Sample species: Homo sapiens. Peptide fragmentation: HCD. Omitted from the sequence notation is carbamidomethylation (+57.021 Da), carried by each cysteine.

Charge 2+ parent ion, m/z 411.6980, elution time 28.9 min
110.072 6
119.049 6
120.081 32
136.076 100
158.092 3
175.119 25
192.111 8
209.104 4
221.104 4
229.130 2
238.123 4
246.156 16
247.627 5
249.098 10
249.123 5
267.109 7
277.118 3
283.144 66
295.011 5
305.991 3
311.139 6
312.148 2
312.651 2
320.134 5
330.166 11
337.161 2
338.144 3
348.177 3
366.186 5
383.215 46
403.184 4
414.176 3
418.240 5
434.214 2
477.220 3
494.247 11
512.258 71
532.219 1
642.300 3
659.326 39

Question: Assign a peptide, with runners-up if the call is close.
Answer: YFQ[Deamidated]HAR (confidence 0.99)

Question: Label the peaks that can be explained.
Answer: 175.119 y1 +R; 246.156 y2 +A; 383.215 y3 +H; 512.258 y4 +Q[Deamidated]; 659.326 y5 +F; 330.166 y5++; 311.139 b2 +YF; 158.092 y1-NH3; 229.130 y2-NH3; 366.186 y3-NH3; 494.247 y4-H2O; 642.300 y5-NH3; 283.144 a2; 403.184 parent-NH3++; 209.104 int. HA; 249.123 int. FQ[Deamidated]-CO; 267.109 int. Q[Deamidated]H; 277.118 int. FQ[Deamidated]; 338.144 int. Q[Deamidated]HA; 414.176 int. FQ[Deamidated]H; 110.072 imm. H; 120.081 imm. F; 136.076 imm. Y

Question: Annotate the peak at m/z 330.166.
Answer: m/z 330.166 is due to y5++, that is, the last 5 residues (FQHAR), charge 2+.